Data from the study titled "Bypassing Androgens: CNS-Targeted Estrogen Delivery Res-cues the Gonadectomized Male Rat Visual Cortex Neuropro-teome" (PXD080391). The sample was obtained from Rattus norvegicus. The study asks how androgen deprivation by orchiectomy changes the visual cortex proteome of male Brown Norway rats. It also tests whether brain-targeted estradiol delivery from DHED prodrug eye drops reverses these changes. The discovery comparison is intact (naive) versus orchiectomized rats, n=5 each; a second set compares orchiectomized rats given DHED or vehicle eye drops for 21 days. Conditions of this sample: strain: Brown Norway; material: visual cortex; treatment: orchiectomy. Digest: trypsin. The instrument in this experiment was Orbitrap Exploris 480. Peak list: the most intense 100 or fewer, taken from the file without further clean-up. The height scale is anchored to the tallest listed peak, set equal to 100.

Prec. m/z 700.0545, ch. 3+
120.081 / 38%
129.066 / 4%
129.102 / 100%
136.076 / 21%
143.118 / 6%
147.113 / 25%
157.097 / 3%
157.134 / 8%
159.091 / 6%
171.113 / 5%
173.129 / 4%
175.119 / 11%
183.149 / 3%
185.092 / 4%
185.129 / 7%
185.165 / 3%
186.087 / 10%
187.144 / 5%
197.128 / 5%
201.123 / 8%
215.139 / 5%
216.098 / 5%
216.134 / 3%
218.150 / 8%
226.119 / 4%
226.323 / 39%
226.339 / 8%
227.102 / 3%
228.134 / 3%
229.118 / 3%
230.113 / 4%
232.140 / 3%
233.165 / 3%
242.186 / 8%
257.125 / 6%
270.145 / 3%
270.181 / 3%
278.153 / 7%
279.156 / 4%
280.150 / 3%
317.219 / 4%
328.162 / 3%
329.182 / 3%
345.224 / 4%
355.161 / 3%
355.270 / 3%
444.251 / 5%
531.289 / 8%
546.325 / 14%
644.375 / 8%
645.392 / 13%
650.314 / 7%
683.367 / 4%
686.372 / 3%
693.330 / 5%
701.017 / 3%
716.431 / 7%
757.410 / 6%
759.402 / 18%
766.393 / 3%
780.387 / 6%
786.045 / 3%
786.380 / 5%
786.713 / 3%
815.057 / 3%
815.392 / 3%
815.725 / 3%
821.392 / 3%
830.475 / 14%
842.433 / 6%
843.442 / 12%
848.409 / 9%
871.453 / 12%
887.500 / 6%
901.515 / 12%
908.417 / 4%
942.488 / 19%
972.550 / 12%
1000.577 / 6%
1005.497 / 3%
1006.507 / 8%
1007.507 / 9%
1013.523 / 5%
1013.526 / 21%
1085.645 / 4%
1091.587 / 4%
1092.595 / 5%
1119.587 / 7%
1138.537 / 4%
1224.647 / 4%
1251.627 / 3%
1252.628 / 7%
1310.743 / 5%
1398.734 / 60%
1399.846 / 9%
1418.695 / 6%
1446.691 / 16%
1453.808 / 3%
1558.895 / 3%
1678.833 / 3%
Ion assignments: y1-H2O at 129.10 | y1 at 147.11 | y2-NH3 at 201.12 | b2 at 216.13 | y2 at 218.15 | internal-ANA at 257.13 | y3 at 317.22 | internal-ANAA at 328.16 | internal-VTQ at 329.18 | y5 at 546.33 | y6 at 645.39 | b6 at 686.37 | y7 at 716.43 | b7 at 757.41 | y8 at 830.48 | b8 at 871.45 | y9 at 901.52 | b9 at 942.49 | y10 at 972.55 | b10 at 1013.53
Putative peptide: SKLEDIANAALAANAVTQVAK
Reliability: firm
PTMs: none
Theoretical neutral mass: 2097.1430 Da
Mass error: -0.6 ppm
Matched intensity: 34%
Cleavages seen: 15 of 20
From protein: Sec1 family domain-containing protein 1 (Scfd1, Q62991)
Protein positions: 120-140
Measured neutral mass: 2097.142 Da
Order not fixed by the main ion series: S1-K2, L3-I6, T17-Q18